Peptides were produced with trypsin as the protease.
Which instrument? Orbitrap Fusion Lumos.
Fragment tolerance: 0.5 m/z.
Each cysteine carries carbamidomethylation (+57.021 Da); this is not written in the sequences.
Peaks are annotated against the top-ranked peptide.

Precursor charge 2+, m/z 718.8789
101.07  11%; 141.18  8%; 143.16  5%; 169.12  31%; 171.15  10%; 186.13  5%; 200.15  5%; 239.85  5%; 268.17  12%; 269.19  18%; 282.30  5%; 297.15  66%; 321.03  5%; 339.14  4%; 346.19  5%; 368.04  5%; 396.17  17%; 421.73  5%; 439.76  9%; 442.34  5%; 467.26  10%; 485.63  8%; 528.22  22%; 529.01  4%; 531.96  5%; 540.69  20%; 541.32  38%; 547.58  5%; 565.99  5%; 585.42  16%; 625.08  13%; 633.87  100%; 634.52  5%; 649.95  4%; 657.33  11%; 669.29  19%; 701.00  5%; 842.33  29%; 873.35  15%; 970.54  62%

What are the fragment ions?
  528.22 y(5)
  657.33 y(6)
  873.35 y(8)
  970.54 y(9)
  585.42 y(11)²⁺
  633.87 y(12)²⁺
  669.29 y(13)²⁺
  171.15 b(2)
  268.17 b(3)
  339.14 b(4)
  467.26 b(5)
  143.16 a(2)

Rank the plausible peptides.
- VAPAQPSEEGPARK (confidence 99%)